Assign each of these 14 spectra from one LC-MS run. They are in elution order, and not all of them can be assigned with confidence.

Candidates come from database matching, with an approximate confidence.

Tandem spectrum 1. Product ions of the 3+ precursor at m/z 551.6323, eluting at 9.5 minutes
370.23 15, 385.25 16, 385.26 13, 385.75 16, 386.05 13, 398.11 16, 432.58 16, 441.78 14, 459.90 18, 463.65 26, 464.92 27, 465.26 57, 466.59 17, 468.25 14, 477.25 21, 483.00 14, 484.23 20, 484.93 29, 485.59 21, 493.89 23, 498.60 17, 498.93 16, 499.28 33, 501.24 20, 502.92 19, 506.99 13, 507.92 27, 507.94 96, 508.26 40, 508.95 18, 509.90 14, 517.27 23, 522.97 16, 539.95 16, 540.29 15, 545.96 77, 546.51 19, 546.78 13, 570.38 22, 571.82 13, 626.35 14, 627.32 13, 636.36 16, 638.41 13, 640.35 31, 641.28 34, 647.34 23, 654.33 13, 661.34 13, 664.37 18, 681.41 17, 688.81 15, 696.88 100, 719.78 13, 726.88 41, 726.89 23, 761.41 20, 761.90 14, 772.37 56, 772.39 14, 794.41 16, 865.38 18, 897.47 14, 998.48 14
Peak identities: internal-KKQ (385.26) | y12+++ (484.93) | p-NH3+++ (545.96) | y10++ (627.32) | b6-H2O (638.41) | b12++ (696.88) | y12++ (726.88) | y6 (772.37)
Likeliest peptide: SLAKKQPQPYHNEL
Estimated confidence: fairly confident
Matched intensity: 23%
Bond coverage: 4 of 13
Source protein: Carboxylesterase 1F (Ces1f, Q91WU0)
Protein positions: 548-561
Taxon: Mus musculus
Residues whose order the peaks leave open: S1-L2, A3-K4, K5-Q8, P9-N12, E13-L14

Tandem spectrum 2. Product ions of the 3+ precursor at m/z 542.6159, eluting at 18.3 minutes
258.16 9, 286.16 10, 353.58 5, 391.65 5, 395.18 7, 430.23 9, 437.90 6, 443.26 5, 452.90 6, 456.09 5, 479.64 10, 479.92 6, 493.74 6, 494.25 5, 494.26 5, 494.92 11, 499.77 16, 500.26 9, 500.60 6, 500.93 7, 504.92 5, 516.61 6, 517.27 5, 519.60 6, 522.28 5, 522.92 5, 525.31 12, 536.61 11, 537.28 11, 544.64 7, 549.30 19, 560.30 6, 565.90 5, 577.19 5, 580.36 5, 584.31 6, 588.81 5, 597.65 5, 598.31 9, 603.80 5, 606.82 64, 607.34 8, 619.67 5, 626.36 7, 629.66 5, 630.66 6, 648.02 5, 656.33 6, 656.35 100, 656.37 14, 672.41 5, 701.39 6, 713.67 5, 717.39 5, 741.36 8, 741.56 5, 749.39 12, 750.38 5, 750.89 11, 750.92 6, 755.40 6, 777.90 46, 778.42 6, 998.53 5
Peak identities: internal-WV-CO (258.16) | internal-WV (286.16) | y11+++ (437.90) | y8++ (499.77) | y4 (525.31) | p-H2O+++ (536.61) | y9++ (549.30) | y10++ (606.82) | y5 (626.36) | y11++ (656.35) | y12++ (749.39) | y6 (755.40) | y13++ (777.90) | y8 (998.53)
Likeliest peptide: AGWVDVDKETLQHK
Estimated confidence: confident
Matched intensity: 50%
Bond coverage: 9 of 13
Source protein: Sulfide:quinone oxidoreductase, mitochondrial (Sqor, Q9R112)
Protein positions: 313-326
Taxon: Mus musculus
Residues whose order the peaks leave open: D7-K8, L11-K14

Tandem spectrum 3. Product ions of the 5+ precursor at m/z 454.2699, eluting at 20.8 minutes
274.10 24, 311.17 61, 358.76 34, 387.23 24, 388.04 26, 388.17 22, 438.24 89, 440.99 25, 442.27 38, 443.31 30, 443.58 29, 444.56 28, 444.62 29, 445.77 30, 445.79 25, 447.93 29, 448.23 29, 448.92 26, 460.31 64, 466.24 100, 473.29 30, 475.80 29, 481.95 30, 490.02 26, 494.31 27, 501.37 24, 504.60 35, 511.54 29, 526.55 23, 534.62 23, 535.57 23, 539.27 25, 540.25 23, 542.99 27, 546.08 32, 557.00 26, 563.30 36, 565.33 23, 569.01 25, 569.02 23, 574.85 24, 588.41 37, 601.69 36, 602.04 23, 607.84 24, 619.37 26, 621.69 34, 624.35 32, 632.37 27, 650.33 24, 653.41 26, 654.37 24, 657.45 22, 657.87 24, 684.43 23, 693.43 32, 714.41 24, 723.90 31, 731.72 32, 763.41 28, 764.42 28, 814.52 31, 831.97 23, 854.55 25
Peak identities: b3-H2O (311.17) | y6++ (358.76) | a4 (438.24) | b4-H2O (448.23) | y4 (460.31) | b4 (466.24) | b5 (563.30) | internal-PPELK (565.33) | y14+++ (569.01) | y5 (588.41) | y10++ (619.37) | internal-PPELKK (693.43)
Likeliest peptide: [+42.0106]-SKAHPPELKKFMDKKLSLK
Estimated confidence: fairly confident
Matched intensity: 28%
Bond coverage: 6 of 18
Source protein: Small nuclear ribonucleoprotein G (Snrpg, P62309)
Protein positions: 2-20
Taxon: Mus musculus
Residues whose order the peaks leave open: S1-H4, P6-K9, K10-D13, L16-K19

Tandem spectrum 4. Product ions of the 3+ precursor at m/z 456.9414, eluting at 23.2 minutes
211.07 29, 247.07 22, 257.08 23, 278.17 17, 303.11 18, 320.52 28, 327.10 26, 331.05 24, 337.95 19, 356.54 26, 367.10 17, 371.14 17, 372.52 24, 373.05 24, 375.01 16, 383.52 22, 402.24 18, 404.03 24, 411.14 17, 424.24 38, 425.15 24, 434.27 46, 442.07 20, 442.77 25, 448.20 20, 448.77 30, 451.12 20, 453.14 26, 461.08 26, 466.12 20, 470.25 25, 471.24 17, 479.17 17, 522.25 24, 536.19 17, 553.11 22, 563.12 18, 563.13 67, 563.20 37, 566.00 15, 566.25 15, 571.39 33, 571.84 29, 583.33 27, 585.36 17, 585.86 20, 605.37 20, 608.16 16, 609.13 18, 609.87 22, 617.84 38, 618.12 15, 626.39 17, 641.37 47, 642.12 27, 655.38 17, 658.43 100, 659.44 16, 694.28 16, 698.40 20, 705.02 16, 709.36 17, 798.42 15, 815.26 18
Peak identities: b4 (470.25) | y5 (571.39) | b5 (583.33) | y10++ (585.36) | y10++ M+1 (585.86) | y6 (658.43) | b7 (798.42)
Likeliest peptide: AQRNLQSLRLVA
Estimated confidence: fairly confident
Matched intensity: 15%
Bond coverage: 5 of 11
Source protein: A-kinase anchoring protein 17A (Akap17a, A0AAA9WW07)
Protein positions: 422-433
Taxon: Mus musculus
Residues whose order the peaks leave open: A1-Q2, R3-N4, L8-A12

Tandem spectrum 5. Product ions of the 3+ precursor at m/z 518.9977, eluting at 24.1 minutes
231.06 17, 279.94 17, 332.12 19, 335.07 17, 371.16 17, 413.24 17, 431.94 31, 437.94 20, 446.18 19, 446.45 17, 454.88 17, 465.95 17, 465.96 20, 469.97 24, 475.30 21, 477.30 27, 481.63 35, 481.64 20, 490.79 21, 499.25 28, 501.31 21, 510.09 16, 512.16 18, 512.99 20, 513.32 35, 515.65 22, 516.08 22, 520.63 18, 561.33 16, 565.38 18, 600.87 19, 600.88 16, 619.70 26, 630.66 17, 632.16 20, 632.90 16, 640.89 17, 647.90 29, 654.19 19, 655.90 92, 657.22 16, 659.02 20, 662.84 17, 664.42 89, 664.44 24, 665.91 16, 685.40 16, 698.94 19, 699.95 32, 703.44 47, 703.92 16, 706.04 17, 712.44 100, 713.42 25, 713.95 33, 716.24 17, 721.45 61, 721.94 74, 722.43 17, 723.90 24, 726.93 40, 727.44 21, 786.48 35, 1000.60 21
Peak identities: p-H2O+++ (512.99) | p-NH3+++ (513.32) | b12++ (655.90) | y12++ (664.42) | b13-H2O++ (703.44) | b13-NH3++ (703.92) | b13++ (712.44) | y13++ (721.45) | y7 (786.48) | y9 (1000.60)
Likeliest peptide: LNKAKTLGQRLSLL
Estimated confidence: fairly confident
Matched intensity: 30%
Bond coverage: 6 of 13
Source protein: Trifunctional enzyme subunit beta, mitochondrial (Hadhb, Q99JY0)
Protein positions: 187-200
Taxon: Mus musculus
Residues whose order the peaks leave open: K3-K5, T6-L7, G8-S12

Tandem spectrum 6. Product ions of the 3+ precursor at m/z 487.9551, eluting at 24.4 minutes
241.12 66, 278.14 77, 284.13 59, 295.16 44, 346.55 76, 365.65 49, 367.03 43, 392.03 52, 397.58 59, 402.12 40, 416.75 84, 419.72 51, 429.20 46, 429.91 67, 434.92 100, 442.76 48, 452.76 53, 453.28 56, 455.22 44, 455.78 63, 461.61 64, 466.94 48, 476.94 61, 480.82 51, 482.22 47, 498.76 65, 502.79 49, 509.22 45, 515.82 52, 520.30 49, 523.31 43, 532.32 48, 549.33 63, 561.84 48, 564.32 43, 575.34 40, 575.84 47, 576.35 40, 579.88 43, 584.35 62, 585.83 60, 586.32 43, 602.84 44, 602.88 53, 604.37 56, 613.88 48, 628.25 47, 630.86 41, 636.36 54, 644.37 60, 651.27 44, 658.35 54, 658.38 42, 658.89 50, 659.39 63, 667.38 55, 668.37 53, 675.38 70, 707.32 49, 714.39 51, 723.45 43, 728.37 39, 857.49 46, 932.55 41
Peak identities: b2-NH3 (241.12) | y2 (295.16) | b8-NH3++ (419.72) | y8++ (453.28) | b11-H2O++ (575.34) | b11-NH3++ (575.84) | b11++ (584.35) | y11++ (602.84) | y12-H2O++ (658.38) | y12++ (667.38)
Likeliest peptide: KEGLEAARLKAYL
Estimated confidence: fairly confident
Matched intensity: 15%
Bond coverage: 4 of 12
Source protein: Betaine--homocysteine S-methyltransferase 1 (Bhmt, O35490)
Protein positions: 232-244
Taxon: Mus musculus
Residues whose order the peaks leave open: G3-E5, A6-A11, Y12-L13

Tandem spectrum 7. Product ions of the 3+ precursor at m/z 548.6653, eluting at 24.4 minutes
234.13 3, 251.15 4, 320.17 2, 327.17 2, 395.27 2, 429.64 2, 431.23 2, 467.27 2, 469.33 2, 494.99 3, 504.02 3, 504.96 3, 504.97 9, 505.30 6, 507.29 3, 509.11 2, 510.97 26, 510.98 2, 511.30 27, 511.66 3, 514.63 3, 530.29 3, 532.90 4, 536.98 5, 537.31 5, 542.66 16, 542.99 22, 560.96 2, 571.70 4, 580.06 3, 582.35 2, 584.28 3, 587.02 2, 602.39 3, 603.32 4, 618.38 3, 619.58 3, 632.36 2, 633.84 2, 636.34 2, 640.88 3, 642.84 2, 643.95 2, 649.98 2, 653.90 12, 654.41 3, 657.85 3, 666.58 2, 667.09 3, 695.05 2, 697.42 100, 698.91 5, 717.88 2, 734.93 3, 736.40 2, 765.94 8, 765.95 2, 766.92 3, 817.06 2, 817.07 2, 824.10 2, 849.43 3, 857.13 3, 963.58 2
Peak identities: y2 (234.13) | b2 (251.15) | y13+++ (510.97) | b9++ (511.30) | p-H2O+++ (542.66) | p-NH3+++ (542.99) | b5 (582.35) | b12-NH3++ (697.42) | y13++ (765.94) | y8 (963.58)
Likeliest peptide: IHLAFVNIIIIYCI-[-0.9840]
Estimated confidence: leaning

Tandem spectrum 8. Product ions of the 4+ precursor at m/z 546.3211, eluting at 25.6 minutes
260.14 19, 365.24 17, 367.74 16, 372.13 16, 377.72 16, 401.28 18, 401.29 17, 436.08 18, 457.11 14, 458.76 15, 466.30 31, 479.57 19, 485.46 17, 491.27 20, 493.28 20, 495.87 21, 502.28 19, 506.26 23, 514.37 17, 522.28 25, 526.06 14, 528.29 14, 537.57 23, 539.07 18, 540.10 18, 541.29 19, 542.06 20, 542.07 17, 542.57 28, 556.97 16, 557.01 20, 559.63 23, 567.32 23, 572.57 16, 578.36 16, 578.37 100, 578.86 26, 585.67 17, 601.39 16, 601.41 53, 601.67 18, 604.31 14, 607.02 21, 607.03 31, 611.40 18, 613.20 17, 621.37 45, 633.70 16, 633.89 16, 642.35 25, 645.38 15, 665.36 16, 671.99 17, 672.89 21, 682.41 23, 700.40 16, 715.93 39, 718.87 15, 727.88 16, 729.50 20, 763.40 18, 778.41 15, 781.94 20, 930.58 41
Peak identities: y3 (401.29) | b4 (493.28) | y4 (514.37) | p-NH3++++ (542.06) | b14+++ (556.97) | y10++ (578.37) | y5 (601.41) | y15+++ (607.02) | b5 (621.37) | y11-NH3++ (633.89) | y17+++ (682.41) | y12++ (715.93) | b12-NH3++ (718.87) | y6 (729.50) | y8 (930.58)
Likeliest peptide: HLIEKMFQPKNSKSLLLR
Estimated confidence: confident
Matched intensity: 33%
Bond coverage: 11 of 17
Source protein: Methylmalonyl-CoA mutase, mitochondrial (Mmut, P16332)
Protein positions: 329-346
Taxon: Mus musculus
Residues whose order the peaks leave open: F7-Q8, P9-K10, N11-S12, L16-R18

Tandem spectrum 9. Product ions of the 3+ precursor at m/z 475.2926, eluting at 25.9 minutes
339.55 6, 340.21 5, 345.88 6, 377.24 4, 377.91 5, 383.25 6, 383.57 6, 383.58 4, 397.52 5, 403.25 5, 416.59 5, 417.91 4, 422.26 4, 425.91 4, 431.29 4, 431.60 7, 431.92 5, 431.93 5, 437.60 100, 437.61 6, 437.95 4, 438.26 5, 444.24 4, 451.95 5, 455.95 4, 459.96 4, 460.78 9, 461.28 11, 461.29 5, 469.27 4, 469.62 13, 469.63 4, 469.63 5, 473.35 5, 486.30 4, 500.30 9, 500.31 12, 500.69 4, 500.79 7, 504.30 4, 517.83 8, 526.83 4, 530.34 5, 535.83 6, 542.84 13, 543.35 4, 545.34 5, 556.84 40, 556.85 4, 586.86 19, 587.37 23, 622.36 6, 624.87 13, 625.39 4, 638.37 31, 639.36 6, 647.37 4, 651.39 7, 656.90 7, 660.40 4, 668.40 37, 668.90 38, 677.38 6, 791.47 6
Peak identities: y7++ (460.78) | p-NH3+++ (469.62) | b8-NH3++ (500.30) | b4 (504.30) | b9-NH3++ (556.84) | y9-NH3++ (586.86) | y9-NH3++ M+1 (587.37) | b10-NH3++ (638.37) | y5 (651.39) | y10-NH3++ (668.40) | y10-NH3++ M+1 (668.90)
Likeliest peptide: AYRLLRSRLYL
Estimated confidence: tentative

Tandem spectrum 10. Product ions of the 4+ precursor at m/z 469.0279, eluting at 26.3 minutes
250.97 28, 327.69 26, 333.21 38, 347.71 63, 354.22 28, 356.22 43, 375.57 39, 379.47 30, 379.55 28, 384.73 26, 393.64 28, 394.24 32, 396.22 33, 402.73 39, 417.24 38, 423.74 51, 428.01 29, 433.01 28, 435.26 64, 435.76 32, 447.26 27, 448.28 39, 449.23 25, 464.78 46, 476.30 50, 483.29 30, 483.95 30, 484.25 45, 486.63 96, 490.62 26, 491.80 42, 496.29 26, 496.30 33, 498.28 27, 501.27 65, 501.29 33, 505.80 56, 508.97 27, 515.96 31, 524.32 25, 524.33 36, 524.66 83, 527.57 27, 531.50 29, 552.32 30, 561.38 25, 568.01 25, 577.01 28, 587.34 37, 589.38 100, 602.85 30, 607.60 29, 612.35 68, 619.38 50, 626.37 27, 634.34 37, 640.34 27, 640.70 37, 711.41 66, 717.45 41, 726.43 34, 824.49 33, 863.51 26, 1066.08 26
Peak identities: y7-NH3++ (423.74) | b4 (484.25) | b8++ (505.80) | b5 (612.35) | b6 (711.41) | y7 (863.51)
Likeliest peptide: ERPTKVWLPKLHLQQ
Estimated confidence: fairly confident
Matched intensity: 13%
Bond coverage: 4 of 14
Source protein: Alpha-2-antiplasmin (Serpinf2, Q61247)
Protein positions: 329-343
Taxon: Mus musculus
Residues whose order the peaks leave open: E1-T4, W7-L8, P9-Q15

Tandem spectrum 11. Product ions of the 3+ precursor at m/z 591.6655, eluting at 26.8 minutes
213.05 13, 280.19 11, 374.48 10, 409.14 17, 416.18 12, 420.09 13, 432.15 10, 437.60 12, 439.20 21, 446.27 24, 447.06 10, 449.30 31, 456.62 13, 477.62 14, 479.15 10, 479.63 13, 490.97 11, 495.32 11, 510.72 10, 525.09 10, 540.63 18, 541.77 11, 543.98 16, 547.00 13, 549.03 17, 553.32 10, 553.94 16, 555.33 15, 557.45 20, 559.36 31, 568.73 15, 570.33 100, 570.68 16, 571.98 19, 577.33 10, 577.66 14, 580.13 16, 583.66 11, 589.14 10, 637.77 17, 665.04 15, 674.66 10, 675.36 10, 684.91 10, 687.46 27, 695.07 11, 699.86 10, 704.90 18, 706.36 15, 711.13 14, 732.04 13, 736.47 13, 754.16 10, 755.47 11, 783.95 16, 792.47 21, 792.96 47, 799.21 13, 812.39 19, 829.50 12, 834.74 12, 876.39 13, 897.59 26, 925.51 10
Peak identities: y5++ (280.19) | y4 (446.27) | y8++ (449.30) | y12+++ (456.62) | y5 (559.36) | p-CH4SO+++ (570.33) | y6 (687.46) | y14-NH3++ (783.95) | y14++ (792.47) | b7-CH4SO (812.39) | b7 (876.39) | y8 (897.59)
Likeliest peptide: [+42.0106]-M[+15.9949]DTSRVQPIKLARVT
Estimated confidence: fairly confident
Matched intensity: 32%
Bond coverage: 6 of 14
Source protein: Small ribosomal subunit protein eS28 (Rps28, P62858)
Protein positions: 1-15
Taxon: Mus musculus
Residues whose order the peaks leave open: D2-T3, S4-Q7, P8-I9, A12-T15

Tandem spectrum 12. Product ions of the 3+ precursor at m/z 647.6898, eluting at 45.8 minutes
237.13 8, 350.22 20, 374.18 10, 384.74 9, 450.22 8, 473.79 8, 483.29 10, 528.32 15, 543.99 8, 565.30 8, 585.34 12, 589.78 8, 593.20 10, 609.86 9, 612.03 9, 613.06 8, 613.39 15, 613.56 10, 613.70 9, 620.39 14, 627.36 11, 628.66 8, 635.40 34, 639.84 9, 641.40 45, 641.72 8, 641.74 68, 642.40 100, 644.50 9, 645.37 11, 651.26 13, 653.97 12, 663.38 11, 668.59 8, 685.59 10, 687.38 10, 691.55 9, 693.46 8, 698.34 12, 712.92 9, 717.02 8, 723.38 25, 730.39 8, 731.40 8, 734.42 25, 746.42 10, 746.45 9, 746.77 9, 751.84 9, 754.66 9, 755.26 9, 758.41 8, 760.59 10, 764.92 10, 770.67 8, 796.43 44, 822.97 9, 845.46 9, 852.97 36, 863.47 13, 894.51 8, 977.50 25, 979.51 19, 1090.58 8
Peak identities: b2 (237.13) | b3 (350.22) | b11++ (639.84) | y5-H2O (645.37) | y5 (663.38) | b6 (723.38) | y6 (734.42) | y13++ (796.43) | y7-H2O (845.46) | y14++ (852.97) | y7 (863.47) | y8 (977.50) | y9 (1090.58)
Likeliest peptide: HVLPFEKINEAFDLLR
Estimated confidence: confident
Matched intensity: 26%
Bond coverage: 8 of 15
Source protein: Alcohol dehydrogenase 1 (Adh1, P00329)
Protein positions: 349-364
Taxon: Mus musculus
Residues whose order the peaks leave open: H1-V2, P4-E6, F12-R16

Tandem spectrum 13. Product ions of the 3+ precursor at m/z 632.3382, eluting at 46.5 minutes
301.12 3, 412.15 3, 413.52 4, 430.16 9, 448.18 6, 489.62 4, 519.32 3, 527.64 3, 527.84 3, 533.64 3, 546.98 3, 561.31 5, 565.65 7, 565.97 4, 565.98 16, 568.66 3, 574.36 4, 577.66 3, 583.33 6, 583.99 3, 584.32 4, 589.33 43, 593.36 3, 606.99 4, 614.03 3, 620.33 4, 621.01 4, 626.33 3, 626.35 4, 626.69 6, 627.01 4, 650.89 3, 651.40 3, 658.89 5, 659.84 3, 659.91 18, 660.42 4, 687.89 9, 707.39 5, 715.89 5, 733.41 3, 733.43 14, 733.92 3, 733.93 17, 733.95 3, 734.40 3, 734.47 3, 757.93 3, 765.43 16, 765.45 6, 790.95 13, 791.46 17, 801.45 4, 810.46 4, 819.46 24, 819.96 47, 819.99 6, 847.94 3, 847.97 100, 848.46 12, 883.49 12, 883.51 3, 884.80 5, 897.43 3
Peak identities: b5 (430.16) | y15+++ (565.65) | y9++ (574.36) | y16+++ (589.33) | p-H2O+++ (626.35) | y11++ (659.91) | y12++ (733.43) | y12++ M+1 (733.93) | y13++ (790.95) | y13++ M+1 (791.46) | y14-H2O++ (810.46) | y14++ (819.46) | y15++ (847.97) | y16++ (883.49)
Likeliest peptide: [+42.0106]-SAGGDFGNPLRKFKLVF
Estimated confidence: fairly confident
Matched intensity: 51%
Bond coverage: 7 of 16
Residues whose order the peaks leave open: G7-N8, P9-F17

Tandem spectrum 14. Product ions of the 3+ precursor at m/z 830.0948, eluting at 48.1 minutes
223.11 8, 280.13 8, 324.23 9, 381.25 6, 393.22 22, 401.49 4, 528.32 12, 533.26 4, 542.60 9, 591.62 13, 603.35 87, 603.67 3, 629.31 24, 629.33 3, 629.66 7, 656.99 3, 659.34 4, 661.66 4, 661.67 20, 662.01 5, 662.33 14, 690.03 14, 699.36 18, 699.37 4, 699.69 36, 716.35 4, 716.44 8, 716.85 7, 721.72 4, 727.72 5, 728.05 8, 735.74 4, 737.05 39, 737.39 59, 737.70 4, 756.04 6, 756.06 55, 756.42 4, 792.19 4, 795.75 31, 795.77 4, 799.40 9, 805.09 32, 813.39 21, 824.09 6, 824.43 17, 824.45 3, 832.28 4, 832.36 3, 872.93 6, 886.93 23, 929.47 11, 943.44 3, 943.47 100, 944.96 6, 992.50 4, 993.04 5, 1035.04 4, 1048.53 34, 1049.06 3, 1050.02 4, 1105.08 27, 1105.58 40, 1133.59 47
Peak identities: y2 (223.11) | y3 (280.13) | y4 (393.22) | internal-PILGF (528.32) | y6 (603.35) | b12++ (716.35) | y7 (716.44) | b14++ (813.39) | p-H2O+++ (824.09) | p-NH3+++ (824.43) | b15++ (886.93) | b16++ (943.47) | y18++ (993.04) | b18++ (1048.53) | b19++ (1105.08) | b19++ M+1 (1105.58) | b20++ (1133.59)
Likeliest peptide: [+42.0106]-MDSKQQTVRLSDGHFIPILGFG
Estimated confidence: fairly confident
Matched intensity: 47%
Bond coverage: 8 of 21
Source protein: Estradiol 17 beta-dehydrogenase 5 (Akr1c6, P70694)
Protein positions: 1-22
Taxon: Mus musculus
Residues whose order the peaks leave open: M1-K4, Q5-D12, G13-H14, P17-I18, F21-G22

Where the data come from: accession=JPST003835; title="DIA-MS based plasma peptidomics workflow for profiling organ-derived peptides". The sample was obtained from Mus musculus. Experimental condition: material: liver; extract: endogenous peptide extract. Protease digestion: not performed. Run on timsTOF HT.